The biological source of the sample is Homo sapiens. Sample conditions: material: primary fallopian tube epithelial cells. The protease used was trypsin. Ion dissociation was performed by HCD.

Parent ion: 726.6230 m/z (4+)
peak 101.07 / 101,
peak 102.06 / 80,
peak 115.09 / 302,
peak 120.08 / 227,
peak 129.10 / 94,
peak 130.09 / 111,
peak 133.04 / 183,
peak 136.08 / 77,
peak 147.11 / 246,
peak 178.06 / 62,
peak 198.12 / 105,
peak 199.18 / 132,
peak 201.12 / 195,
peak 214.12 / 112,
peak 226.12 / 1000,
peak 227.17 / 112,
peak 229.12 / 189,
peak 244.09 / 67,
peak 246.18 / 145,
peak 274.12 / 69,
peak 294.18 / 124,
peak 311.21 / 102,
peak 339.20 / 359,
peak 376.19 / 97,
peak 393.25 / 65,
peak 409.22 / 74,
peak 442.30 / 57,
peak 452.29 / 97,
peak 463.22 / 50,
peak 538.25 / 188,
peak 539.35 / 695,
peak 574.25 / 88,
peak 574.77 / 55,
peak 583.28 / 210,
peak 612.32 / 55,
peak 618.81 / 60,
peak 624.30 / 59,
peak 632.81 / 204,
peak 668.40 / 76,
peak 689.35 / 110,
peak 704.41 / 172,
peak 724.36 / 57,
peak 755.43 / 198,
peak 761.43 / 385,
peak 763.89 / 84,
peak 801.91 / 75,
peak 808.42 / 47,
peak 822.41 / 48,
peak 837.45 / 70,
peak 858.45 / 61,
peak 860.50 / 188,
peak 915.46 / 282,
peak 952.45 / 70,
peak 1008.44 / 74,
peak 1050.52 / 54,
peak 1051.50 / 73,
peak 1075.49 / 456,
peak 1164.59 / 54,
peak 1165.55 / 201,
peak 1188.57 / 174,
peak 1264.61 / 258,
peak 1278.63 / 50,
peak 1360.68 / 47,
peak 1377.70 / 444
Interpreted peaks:
ion	m/z
y(1)	147.11
y(2)	246.18
y(4)	442.30
y(5)	539.35
y(6)	668.40
y(7)	755.43
y(8)	915.46
y(9)	1075.49
y(9)++	538.25
y(10)	1188.57
y(13)++	763.89
b(2)	214.12
b(8)	822.41
b(10)	1050.52
b(11)	1165.55
b(11)++	583.28
b(12)	1264.61
b(12)++	632.81
b(13)	1377.70
b(13)++	689.35
b(15)++	801.91
b(16)++	858.45
y(1)-H2O	129.10
y(1)-NH3	130.09
b(11)-NH3++	574.77
b(12)-NH3++	624.30
b(13)-NH3	1360.68
internal-PQ-CO	198.12
internal-II-CO	199.18
internal-EV-CO	201.12
internal-PQ	226.12
internal-II	227.17
internal-EV	229.12
internal-IC(cam)	274.12
internal-PPV	294.18
internal-LPQ	339.20
internal-PPVV	393.25
internal-LPQI	452.29
internal-PQIIC(cam)	612.32
imm(Q)	101.07
imm(E)	102.06
imm(C(cam))	133.04
Interpretation: VNGEVSHVDIDVLPQIIC(cam)C(cam)SEPPVVK
Assignment confidence: 0.99
PTMs: carbamidomethylation on C18 and carbamidomethylation on C19; Molecular formula: C126H207N33O41S2; Calculated monoisotopic mass: 2902.4569 Da; Precursor mass error: +2.1 ppm; Protein: Band 4.1-like protein 2 (EPB41L2, O43491); Protein positions: 849-874; Taxon: Homo sapiens; Observed mass: 2902.463 Da; Residues whose order the peaks leave open: V1-N2, G3-V8, D9-I10, P14-Q15, P23-V24